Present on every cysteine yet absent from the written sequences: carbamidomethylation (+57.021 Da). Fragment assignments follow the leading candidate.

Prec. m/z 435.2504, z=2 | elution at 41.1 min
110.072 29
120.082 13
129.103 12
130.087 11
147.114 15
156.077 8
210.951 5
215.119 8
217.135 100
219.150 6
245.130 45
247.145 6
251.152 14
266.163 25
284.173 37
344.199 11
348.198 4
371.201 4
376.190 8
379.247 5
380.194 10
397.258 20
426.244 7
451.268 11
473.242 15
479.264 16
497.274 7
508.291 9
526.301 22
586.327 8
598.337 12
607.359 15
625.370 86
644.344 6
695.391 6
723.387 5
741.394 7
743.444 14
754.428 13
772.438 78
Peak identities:
y1: 147.114
y2: 284.173
y3: 397.258
y4: 526.301
y5: 625.370
y6: 772.438
b2: 245.130
b3: 344.199
b4: 473.242
b5: 586.327
b6: 723.387
y1-H2O: 129.103
y1-NH3: 130.087
y2-H2O: 266.163
y3-H2O: 379.247
y4-H2O: 508.291
y5-H2O: 607.359
y6-H2O: 754.428
a2: 217.135
a6: 695.391
precursor-H2O++: 426.244
int. FV-CO: 219.150
int. FV: 247.145
int. LH: 251.152
int. FVE: 376.190
int. ELH: 380.194
int. VELH: 479.264
Imm-H: 110.072
Imm-F: 120.082
Likeliest peptide: PFVELHK [99%]
Modified residues: none | Molecular formula: C42H64N10O10 | Theoretical neutral mass: 868.4807 Da | Precursor mass error: +6.4 ppm | Matched intensity: 88% | Cleavages seen: 6 of 6 | Source protein: Isopentenyl-diphosphate delta-isomerase 2 (IDI2, Q9BXS1) | Location: 217-223 | Organism: Homo sapiens | Measured neutral mass: 868.486 Da | Stretches of unproven order: none

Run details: Sampled organism(s): Homo sapiens. Dissociation method: HCD.